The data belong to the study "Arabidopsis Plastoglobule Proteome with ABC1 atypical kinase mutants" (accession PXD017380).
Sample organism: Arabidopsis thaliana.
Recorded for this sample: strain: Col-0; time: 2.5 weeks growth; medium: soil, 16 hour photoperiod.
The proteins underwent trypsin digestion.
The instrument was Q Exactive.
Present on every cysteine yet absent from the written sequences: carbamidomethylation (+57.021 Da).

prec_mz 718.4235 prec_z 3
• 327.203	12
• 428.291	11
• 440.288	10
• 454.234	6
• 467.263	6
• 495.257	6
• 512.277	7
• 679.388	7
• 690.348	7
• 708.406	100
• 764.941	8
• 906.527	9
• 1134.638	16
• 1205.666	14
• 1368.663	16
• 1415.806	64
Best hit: GQNLVLIPLADLINHNPAIK, probability 0.90
PTMs: none
Elemental formula: C98H165N27O27
Calculated mass: 2152.2368 Da
Error: +5.5 ppm
Explained intensity: 88%
Backbone bonds with an ion: 8 of 19
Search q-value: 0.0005
Order taken from the database: G1-V5, P8-L9, A10-D11, I13-N14, H15-N16, P17-K20
Peaks accounted for: y13++ at 708.406, y13 at 1415.806, b11 at 1134.638, y11 at 1205.666, int. NLV at 327.203, y4 at 428.291, int. NLVL at 440.288, y8 at 906.527, y14++ at 764.941, b5 at 512.277, y6 at 679.388, b5-NH3 at 495.257